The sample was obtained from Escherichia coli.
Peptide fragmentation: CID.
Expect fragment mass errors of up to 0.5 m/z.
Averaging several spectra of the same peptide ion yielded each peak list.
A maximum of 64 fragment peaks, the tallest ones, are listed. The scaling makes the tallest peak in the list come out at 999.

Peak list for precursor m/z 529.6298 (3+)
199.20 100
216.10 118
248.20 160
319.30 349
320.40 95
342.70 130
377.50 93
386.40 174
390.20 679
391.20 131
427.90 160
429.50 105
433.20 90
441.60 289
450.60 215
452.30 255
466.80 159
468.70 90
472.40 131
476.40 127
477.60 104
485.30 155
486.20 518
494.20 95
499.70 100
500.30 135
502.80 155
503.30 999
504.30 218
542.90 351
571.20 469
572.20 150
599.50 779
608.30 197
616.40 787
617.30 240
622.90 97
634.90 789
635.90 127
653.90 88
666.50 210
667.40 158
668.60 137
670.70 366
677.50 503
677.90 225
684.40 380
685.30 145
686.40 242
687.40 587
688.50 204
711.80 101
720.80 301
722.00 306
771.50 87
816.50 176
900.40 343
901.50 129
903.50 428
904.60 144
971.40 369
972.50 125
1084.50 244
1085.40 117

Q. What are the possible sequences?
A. {"SQGLNALSEAIIAATK": 0.99}

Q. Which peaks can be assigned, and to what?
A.
m/z 248.20: y2
m/z 319.30: y3
m/z 390.20: y4
m/z 503.30: y5
m/z 616.40: y6
m/z 687.40: y7
m/z 816.50: y8
m/z 903.50: y9
m/z 452.30: y9++
m/z 686.40: y14++
m/z 216.10: b2
m/z 571.20: b6
m/z 684.40: b7
m/z 771.50: b8
m/z 386.40: b8++
m/z 900.40: b9
m/z 450.60: b9++
m/z 971.40: b10
m/z 486.20: b10++
m/z 1084.50: b11
m/z 542.90: b11++
m/z 599.50: b12++
m/z 634.90: b13++
m/z 670.70: b14++
m/z 720.80: b15++
m/z 485.30: y5-H2O
m/z 391.20: y4 isotope
m/z 504.30: y5 isotope
m/z 572.20: b6 isotope
m/z 617.30: y6 isotope
m/z 685.30: b7 isotope
m/z 688.50: y7 isotope
m/z 901.50: b9 isotope
m/z 904.60: y9 isotope
m/z 972.50: b10 isotope
m/z 1085.40: b11 isotope

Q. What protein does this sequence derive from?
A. Sulfur acceptor protein CsdE (csdE, P0AGF2), residues 130 to 145.

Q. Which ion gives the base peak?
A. At m/z 503.30: y5, corresponding to the last 5 residues (IAATK), charge 1+.